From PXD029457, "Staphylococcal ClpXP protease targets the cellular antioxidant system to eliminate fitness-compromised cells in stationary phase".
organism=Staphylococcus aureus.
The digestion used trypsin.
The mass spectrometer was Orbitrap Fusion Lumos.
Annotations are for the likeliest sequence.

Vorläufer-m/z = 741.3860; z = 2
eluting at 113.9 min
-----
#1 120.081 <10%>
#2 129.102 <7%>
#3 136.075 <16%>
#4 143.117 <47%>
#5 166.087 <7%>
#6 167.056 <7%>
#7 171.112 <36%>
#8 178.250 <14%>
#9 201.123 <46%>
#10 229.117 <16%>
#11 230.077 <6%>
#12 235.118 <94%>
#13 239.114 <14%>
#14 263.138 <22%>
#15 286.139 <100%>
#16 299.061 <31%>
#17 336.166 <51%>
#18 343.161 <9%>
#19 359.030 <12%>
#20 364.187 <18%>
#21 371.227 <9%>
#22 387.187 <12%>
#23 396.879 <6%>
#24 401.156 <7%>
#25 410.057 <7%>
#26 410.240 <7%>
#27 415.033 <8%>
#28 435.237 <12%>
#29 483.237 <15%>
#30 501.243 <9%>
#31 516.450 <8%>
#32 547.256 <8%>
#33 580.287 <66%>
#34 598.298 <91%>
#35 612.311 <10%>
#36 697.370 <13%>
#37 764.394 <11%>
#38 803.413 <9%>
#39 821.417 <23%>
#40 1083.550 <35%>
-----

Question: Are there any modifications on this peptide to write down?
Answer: Modifications to report: none.

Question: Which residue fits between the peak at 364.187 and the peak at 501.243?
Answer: The residue mass of histidine (H) is 137.059, which matches the gap of 137.056.

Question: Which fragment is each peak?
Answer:
- 120.081: imm(F)
- 143.117: a2
- 166.087: y1
- 171.112: b2
- 201.123: internal ID-CO
- 229.117: internal ID
- 235.118: internal PH
- 239.114: internal HT
- 263.138: y2
- 286.139: b3
- 336.166: internal PHT
- 364.187: y3
- 387.187: internal IGDT
- 435.237: internal VPHT
- 483.237: y4-H2O
- 501.243: y4
- 580.287: y5-H2O
- 598.298: y5
- 697.370: y6
- 1083.550: y10

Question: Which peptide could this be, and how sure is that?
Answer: GIDIGDTIVPHTPF - 99%

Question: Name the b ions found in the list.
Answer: b2 and b3.

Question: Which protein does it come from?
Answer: M42 family peptidase (D7S40_11455, A0A641A4W5), residues 155 to 168; number of other genes with the same peptide: 5.

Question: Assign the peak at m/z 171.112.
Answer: m/z 171.112 is due to b2, that is, the first 2 residues (GI), charge 1+.